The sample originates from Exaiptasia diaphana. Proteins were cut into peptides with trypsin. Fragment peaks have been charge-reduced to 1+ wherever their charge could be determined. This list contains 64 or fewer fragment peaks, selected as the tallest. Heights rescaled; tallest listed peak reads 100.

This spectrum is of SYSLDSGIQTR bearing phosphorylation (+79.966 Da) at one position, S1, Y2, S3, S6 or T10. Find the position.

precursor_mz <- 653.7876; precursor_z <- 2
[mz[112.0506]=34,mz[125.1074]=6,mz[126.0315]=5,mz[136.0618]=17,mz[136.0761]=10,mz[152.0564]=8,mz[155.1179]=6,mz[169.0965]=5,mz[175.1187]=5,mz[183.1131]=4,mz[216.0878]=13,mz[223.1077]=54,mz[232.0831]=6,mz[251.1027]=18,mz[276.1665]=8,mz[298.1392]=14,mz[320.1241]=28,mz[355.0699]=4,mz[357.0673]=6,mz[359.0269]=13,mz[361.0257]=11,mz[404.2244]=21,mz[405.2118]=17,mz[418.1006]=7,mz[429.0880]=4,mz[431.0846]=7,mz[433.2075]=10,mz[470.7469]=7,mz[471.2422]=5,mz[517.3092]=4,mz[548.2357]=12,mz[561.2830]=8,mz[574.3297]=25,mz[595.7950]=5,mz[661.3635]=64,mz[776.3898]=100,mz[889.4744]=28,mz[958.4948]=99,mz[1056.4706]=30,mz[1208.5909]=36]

Placement on S3 fits b2 at 251.1027 and y9 at 1056.4706; placement on Y2 does not. S3 fits b2 at 251.1027 and y9 at 1056.4706; the alternative, S1, fails to. When tested against y6 at 661.3635, y7 at 776.3898 and y8 at 889.4744, the placement at S3 holds and the placement at S6 does not. Assigned site S3: SYS[Phospho]LDSGIQTR.

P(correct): 99%
Peak identities:
175.1187	y1
276.1665	y2
404.2244	y3
517.3092	y4
574.3297	y5
661.3635	y6
776.3898	y7
889.4744	y8
1056.4706	y9
251.1027	b2
418.1006	b3
958.4948	y9-98
561.2830	y10-98^2
320.1241	b3-98
433.2075	b4-98
548.2357	b5-98
223.1077	a2
136.0761	immonium Y